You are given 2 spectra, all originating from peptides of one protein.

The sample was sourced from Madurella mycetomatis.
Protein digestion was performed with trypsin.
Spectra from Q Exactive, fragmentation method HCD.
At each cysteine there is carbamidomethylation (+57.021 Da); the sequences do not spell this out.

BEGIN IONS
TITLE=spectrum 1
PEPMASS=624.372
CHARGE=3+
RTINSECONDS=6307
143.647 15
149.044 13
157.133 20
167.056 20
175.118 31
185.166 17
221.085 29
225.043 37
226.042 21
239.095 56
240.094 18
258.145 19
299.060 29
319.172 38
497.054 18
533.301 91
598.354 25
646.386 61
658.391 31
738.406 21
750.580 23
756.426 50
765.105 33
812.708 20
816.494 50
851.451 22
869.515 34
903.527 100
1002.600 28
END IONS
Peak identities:
m/z 175.118: y1
m/z 319.172: y3
m/z 533.301: y5
m/z 646.386: y6
m/z 816.494: y8
m/z 903.527: y9
m/z 1002.600: y10
m/z 598.354: b6
m/z 756.426: b8
m/z 869.515: b9
m/z 738.406: b8-H2O
m/z 258.145: internal SGL
Leading candidate: AGKDLISALVSGLLTIGSR
Confidence in the match: 99%

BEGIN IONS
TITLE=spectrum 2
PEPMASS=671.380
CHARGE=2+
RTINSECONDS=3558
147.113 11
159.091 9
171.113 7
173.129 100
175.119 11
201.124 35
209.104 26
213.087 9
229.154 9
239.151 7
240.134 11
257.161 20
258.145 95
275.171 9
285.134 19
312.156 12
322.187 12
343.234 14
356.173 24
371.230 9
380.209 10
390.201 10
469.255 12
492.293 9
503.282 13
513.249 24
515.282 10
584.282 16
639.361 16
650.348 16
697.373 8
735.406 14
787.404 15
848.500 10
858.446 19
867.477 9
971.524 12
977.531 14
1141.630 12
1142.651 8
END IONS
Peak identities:
m/z 147.113: y1
m/z 275.171: y2
m/z 390.201: y3
m/z 503.282: y4
m/z 650.348: y5
m/z 787.404: y6
m/z 858.446: y7
m/z 971.524: y8
m/z 1141.630: y10
m/z 201.124: b2
m/z 258.145: b3
m/z 371.230: b4
m/z 257.161: y2-H2O
m/z 240.134: b3-H2O
m/z 173.129: a2
m/z 343.234: a4
m/z 171.113: internal IG
m/z 209.104: internal AH
m/z 285.134: internal HF
m/z 322.187: internal IAH
m/z 356.173: internal AHF
m/z 469.255: internal IAHF
m/z 513.249: internal HFLD
Leading candidate: SIGLIAHFLDQK
Confidence in the match: 99%

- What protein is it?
  ATP citrate synthase (MMYC01_202379, A0A175W850).

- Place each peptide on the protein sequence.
  AGKDLISALVSGLLTIGSR (466-484), SIGLIAHFLDQK (616-627).

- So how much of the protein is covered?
  They account for 31 of the protein's 664 residues (5%).